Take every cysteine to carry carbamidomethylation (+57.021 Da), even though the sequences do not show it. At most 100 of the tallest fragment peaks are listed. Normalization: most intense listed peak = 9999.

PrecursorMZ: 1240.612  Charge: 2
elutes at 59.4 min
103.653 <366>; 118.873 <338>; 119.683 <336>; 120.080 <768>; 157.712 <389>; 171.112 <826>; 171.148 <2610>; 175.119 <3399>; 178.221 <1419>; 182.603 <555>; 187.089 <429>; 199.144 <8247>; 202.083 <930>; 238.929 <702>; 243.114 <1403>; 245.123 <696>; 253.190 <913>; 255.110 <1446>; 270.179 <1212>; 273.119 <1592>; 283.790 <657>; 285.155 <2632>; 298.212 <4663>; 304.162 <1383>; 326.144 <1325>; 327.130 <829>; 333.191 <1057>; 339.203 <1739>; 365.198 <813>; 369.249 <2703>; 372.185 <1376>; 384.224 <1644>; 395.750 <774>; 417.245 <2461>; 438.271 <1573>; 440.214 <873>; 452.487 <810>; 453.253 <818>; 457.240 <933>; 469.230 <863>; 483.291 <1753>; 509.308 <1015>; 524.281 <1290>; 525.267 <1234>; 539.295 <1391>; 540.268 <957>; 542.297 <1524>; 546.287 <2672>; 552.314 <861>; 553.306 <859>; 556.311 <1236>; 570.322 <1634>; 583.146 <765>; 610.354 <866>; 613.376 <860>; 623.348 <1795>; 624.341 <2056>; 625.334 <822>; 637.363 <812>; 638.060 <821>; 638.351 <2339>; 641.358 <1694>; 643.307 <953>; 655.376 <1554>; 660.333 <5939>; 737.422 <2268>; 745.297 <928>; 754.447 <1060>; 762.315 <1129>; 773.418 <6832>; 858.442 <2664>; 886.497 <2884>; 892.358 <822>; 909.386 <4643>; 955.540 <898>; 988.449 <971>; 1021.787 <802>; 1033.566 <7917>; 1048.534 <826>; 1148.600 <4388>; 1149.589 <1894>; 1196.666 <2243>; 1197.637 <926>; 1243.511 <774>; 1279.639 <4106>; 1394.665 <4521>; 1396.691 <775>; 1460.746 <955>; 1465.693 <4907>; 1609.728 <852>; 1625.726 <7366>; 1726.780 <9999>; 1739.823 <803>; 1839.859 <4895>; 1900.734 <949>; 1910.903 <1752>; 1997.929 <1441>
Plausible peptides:
* VVVANSALTCADMDFLLNELER (firm)
Explained intensity: 66%
Neutral mass: 2479.209 Da
Stretches of unproven order: none
Peak assignments: 120.080 [imm(F)] | 171.112 [internal VA] | 171.148 [a2] | 175.119 [y1] | 199.144 [b2] | 202.083 [internal NS] | 255.110 [internal ANS-18] | 270.179 [internal VVA] | 273.119 [internal ANS] | 285.155 [internal VAN] | 298.212 [b3] | 304.162 [y2] | 369.249 [b4] | 372.185 [internal VANS] | 384.224 [internal VVAN] | 417.245 [y3] | 483.291 [b5] | 546.287 [y4] | 552.314 [b6-18] | 553.306 [b6-17] | 570.322 [b6] | 623.348 [b7-18] | 624.341 [b7-17] | 641.358 [b7] | 643.307 [y5-17] | 660.333 [y5] | 737.422 [b8-17] | 754.447 [b8] | 773.418 [y6] | 886.497 [y7] | 1033.566 [y8] | 1148.600 [y9] | 1279.639 [y10] | 1394.665 [y11] | 1465.693 [y12] | 1625.726 [y13] | 1726.780 [y14] | 1839.859 [y15] | 1910.903 [y16] | 1997.929 [y17]

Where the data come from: Recorded for this sample: run type: standard. Fragmented using HCD. No biological sample was used; the peptides were synthesised.